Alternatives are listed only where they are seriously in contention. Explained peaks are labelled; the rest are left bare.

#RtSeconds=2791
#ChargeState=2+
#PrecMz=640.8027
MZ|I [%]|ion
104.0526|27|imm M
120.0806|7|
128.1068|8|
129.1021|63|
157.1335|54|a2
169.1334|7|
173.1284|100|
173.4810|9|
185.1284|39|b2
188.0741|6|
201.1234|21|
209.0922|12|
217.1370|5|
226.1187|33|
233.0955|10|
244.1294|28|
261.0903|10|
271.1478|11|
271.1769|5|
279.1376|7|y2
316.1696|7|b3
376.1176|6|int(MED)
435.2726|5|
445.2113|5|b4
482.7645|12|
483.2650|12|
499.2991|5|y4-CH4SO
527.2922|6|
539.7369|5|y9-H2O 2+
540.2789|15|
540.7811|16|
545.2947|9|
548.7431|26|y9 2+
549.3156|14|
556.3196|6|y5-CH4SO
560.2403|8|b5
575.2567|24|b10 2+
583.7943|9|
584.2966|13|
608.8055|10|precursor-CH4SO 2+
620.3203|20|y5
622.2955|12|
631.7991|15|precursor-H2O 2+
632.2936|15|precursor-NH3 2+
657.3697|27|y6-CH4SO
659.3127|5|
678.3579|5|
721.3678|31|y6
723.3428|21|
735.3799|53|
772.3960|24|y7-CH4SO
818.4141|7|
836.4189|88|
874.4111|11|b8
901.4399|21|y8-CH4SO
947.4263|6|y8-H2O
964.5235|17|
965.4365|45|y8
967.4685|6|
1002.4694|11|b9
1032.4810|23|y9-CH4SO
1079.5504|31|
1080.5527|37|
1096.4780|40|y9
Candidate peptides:
1) ALMEDTGRQM(+15.99)L, 0.99
Modified residues: oxidation on M10 | Mass error: +0.6 ppm | Explained intensity: 42% | Bond coverage: 8 of 10 | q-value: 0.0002 | Protein's organism: Homo sapiens
Likely also present: SIDKTGENFRL, 2+, precursor 640.34. Ions: b2 at 201.1234, y3 at 435.2726, b5 at 545.2947, y4 at 549.3156, y5 at 678.3579, y6 at 735.3799, y8 at 964.5235, y9 at 1079.5504

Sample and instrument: Sampled organism(s): Homo sapiens. Sample details: run type: fraction series; strain: SK-N-MC expressing HLA-A*02:01; material: cells; health: Ewing sarcoma; treatment: interferon gamma; dose: 100 IU/mL; time: 24 h; extract: HLA class I peptides (bb7.2 immunoprecipitation); fraction: 9. Proteolytic digestion was not part of the sample preparation. Fragmentation by HCD; spectra measured on Orbitrap Fusion.